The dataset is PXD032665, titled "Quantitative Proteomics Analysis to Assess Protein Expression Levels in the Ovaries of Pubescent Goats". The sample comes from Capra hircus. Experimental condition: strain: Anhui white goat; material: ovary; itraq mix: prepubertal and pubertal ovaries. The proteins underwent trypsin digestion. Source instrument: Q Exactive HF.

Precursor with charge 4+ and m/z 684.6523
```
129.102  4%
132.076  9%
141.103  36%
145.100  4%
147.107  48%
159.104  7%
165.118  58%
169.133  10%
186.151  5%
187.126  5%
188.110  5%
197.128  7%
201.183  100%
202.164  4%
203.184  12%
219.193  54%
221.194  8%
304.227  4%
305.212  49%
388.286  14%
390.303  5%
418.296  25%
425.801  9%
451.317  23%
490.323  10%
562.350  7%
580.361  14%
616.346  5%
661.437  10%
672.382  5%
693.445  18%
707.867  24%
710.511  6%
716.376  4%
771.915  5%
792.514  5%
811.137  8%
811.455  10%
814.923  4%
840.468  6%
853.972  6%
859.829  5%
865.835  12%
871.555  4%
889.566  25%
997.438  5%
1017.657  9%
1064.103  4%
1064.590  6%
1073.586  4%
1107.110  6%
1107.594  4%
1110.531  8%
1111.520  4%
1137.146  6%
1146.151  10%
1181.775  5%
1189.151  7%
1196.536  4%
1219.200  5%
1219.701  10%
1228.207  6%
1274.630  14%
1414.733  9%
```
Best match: [iTRAQ8plex]-LK[iTRAQ8plex]EC[Carbamidomethyl]C[Carbamidomethyl]DK[iTRAQ8plex]PVLEK[iTRAQ8plex]
Est. probability: 0.99
Modifications: an iTRAQ 8-plex tag on the N-terminus, an iTRAQ 8-plex tag on K2, carbamidomethylation on C4, carbamidomethylation on C5, an iTRAQ 8-plex tag on K7 and an iTRAQ 8-plex tag on K12; Precursor mass error: +0.2 ppm; Share of listed intensity explained: 29%; Cleavages seen: 9 of 11; Observed mass: 2734.580 Da; Stretches of unproven order: C4-D6
Ion assignments:
whole tag: 305.212
a1: 390.303
b1: 418.296
b2²⁺: 425.801
y1: 451.317
b3²⁺: 490.323
y2-H2O: 562.350
y2: 580.361
b7³⁺: 616.346
y6²⁺: 661.437
y3: 693.445
b6²⁺: 707.867
y4: 792.514
y5-H2O: 871.555
y5: 889.566
b6: 1414.733